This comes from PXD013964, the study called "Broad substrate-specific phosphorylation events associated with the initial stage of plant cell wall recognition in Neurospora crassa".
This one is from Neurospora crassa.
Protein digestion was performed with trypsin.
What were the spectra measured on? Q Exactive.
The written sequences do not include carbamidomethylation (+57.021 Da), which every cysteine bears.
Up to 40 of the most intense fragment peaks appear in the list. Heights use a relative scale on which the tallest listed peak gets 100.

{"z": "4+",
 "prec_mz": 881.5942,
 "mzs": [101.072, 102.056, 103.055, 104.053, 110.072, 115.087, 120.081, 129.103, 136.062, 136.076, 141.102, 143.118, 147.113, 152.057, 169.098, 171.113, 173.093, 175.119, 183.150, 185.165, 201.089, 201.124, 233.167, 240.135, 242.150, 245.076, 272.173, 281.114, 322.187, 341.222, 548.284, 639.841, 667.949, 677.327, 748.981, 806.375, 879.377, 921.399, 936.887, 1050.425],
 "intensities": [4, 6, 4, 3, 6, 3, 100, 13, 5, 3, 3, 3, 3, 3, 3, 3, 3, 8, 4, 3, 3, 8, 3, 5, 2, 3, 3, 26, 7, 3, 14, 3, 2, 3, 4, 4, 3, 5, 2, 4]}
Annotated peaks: 175.119 y1, 322.187 y2, 548.284 y4, 677.327 y5, 806.375 y6, 921.399 y7, 1050.425 y8, 879.377 b15-H3PO4 2+, 936.887 b16-H3PO4 2+, 201.124 a2, 143.118 int VA-CO, 171.113 int VA, 173.093 int EA-CO, 201.089 int EA, 245.076 int ED, 102.056 immonium E, 104.053 immonium M, 110.072 immonium H, 120.081 immonium F
Plausible peptides:
- DLNS[Phospho]DREDDVADRHHDEADGMEDEEPEFR (prob. 0.90)
Formula: C137H204N43O63PS; Theoretical neutral mass: 3522.3539 Da; Intensity explained: 65%; Backbone bonds with an ion: 7 of 28; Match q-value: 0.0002; From protein: RNA polymerase-associated protein LEO1 (NCU03315, Q7SEM9); Position in protein: 43-71; Protein's organism: Neurospora crassa; Neutral mass: 3522.348 Da